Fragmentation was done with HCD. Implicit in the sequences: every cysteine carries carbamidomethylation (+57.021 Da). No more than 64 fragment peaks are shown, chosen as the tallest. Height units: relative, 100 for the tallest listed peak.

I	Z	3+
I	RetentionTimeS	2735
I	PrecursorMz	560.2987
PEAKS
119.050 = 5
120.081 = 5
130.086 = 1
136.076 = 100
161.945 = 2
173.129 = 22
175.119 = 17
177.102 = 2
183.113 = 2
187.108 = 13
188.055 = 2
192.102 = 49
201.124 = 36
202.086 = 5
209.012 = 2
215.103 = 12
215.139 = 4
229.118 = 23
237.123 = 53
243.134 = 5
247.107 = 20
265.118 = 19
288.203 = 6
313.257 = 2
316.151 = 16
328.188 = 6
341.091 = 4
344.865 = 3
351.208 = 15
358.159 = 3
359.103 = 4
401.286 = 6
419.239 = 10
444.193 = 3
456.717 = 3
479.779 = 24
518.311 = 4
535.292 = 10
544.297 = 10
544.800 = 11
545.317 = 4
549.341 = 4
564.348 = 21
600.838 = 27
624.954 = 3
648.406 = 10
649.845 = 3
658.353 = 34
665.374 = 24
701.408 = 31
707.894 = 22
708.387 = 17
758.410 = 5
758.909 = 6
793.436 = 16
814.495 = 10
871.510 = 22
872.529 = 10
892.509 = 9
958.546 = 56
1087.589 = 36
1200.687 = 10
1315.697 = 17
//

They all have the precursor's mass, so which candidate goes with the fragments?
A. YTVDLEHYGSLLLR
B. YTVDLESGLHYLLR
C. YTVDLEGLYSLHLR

The answer is B. Matching b and y ions: 14 for A, 19 for B and 13 for C.

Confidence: 0.99
Peak identities: Imm-Y = 136.076 | internal TV-CO = 173.129 | y1+ = 175.119 | internal TV-H2O = 183.113 | internal VD-CO = 187.108 | internal TV = 201.124 | internal VD = 215.103 | internal LE-CO = 215.139 | internal DL = 229.118 | a2+ = 237.123 | internal LE = 243.134 | b2-H2O+ = 247.107 | b2+ = 265.118 | y2+ = 288.203 | internal TVD = 316.151 | internal VDL = 328.188 | y5++ = 351.208 | internal DLE = 358.159 | y3+ = 401.286 | y8++ = 479.779 | y9-H2O++ = 535.292 | y9++ = 544.297 | y9++ M+1 = 544.800 | y4+ = 564.348 | y10++ = 600.838 | y11-NH3++ = 649.845 | y11++ = 658.353 | y5+ = 701.408 | y12++ = 707.894 | y13++ = 758.410 | y13++ M+1 = 758.909 | y6+ = 814.495 | y7+ = 871.510 | y8+ = 958.546 | y9+ = 1087.589 | y10+ = 1200.687 | y11+ = 1315.697